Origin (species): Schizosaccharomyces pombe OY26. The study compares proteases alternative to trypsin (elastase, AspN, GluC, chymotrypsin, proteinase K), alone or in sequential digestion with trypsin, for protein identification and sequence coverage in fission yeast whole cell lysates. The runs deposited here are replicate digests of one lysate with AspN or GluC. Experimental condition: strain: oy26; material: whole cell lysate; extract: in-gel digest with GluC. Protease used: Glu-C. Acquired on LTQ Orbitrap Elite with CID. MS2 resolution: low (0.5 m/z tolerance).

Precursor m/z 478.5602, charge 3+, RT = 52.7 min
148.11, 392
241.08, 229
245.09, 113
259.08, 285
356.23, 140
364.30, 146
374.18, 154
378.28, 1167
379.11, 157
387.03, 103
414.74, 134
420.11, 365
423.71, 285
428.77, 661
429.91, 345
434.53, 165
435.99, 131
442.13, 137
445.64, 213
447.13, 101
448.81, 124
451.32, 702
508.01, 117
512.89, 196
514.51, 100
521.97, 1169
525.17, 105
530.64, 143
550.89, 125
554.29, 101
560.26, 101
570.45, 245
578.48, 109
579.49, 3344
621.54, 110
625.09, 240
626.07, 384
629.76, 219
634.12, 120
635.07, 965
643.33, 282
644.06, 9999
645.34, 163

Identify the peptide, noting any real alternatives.
ANRDKGITWDEE (99%)

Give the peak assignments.
148.11 y1, 259.08 y2-H2O, 378.28 b7++, 428.77 b8++, 521.97 b9++, 570.45 b10-H2O++, 579.49 b10++, 625.09 y10++, 635.07 b11-H2O++, 644.06 b11++

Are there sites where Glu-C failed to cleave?
1 in total, after E11.

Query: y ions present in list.
y1 and y10.